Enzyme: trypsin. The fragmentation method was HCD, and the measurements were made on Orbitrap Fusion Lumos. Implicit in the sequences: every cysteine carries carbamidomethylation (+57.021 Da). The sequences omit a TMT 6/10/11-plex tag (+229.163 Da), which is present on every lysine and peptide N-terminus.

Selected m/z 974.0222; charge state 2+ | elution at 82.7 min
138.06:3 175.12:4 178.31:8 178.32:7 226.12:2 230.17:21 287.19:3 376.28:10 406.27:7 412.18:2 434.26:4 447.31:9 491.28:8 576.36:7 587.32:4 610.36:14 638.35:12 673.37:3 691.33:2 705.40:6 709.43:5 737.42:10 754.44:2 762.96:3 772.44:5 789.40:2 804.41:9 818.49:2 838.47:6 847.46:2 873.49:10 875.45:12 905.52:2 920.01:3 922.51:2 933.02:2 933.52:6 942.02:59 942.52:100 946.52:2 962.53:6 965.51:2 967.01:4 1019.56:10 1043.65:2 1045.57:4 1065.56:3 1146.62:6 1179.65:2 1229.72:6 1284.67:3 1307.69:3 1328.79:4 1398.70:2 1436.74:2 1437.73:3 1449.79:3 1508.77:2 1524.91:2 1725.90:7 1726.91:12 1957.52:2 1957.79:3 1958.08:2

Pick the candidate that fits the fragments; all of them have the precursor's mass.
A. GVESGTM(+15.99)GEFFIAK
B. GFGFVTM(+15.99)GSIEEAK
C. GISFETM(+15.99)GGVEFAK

B (GFGFVTM(+15.99)GSIEEAK).

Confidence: 99%
Peak labels: whole tag 230.17, b1 287.19, y1 376.28, a2 406.27, b2 434.26, y2 447.31, b3 491.28, y3 576.36, a4 610.36, b4 638.35, y4 705.40, a5 709.43, b5 737.42, y5 818.49, b6 838.47, y6 905.52, prec-CH4SO++ 942.02, prec-CH4SO++ isotope 942.52, y7 962.53, prec-NH3++ 965.51, y8-CH4SO 1045.57, b9-CH4SO 1065.56, y9-CH4SO 1146.62, b11-CH4SO 1307.69, b12-CH4SO 1436.74, b12-CH4SO isotope 1437.73, y12-CH4SO 1449.79